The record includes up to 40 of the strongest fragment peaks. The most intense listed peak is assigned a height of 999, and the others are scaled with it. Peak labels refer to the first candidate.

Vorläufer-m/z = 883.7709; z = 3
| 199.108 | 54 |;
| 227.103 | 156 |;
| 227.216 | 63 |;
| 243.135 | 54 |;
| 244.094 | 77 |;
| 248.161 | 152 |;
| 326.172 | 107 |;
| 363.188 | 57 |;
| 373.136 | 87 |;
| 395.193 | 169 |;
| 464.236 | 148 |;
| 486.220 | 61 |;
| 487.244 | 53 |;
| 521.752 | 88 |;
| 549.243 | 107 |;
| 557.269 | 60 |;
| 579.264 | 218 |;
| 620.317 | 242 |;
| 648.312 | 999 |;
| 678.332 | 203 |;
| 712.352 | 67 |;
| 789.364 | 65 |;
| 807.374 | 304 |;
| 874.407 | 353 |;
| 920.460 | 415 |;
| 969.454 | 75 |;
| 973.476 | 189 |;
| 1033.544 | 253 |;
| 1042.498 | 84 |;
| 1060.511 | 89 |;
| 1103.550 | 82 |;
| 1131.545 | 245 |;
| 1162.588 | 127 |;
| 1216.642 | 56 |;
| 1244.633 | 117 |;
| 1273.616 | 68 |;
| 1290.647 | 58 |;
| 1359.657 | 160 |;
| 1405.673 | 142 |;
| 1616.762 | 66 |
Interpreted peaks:
y2+ 248.161
y3+ 363.188
y4+ 464.236
y5+ 579.264
y6+ 678.332
y7+ 807.374
y8+ 920.460
y9+ 1033.544
y10+ 1162.588
y11+ 1290.647
y12+ 1405.673
b4+ 549.243
b5+ 648.312
b7+ 874.407
b8+ 973.476
b8++ 487.244
b9+ 1060.511
b10+ 1131.545
b11+ 1244.633
b12+ 1359.657
b14+ 1616.762
y7-H2O+ 789.364
y11-NH3+ 1273.616
b9-H2O+ 1042.498
b9-H2O++ 521.752
b10-H2O++ 557.269
a5+ 620.317
a10+ 1103.550
a11+ 1216.642
int. PE-CO 199.108
int. PE 227.103
int. EI 243.135
int. DQ 244.094
int. VPE 326.172
int. DQE 373.136
int. LDQE 486.220
Match: RDNYVPEVSALDQEIIEVDTDTK
Certainty: 0.99
Modified residues: none | Share of listed intensity explained: 94% | Bonds covered: 17 of 22 | Residues whose order the peaks leave open: R1-Y4, P6-E7, T22-K23

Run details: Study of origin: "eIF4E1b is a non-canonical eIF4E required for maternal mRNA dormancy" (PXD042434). Organism: Danio rerio. The proteins had been digested by trypsin. Ions fragmented via HCD.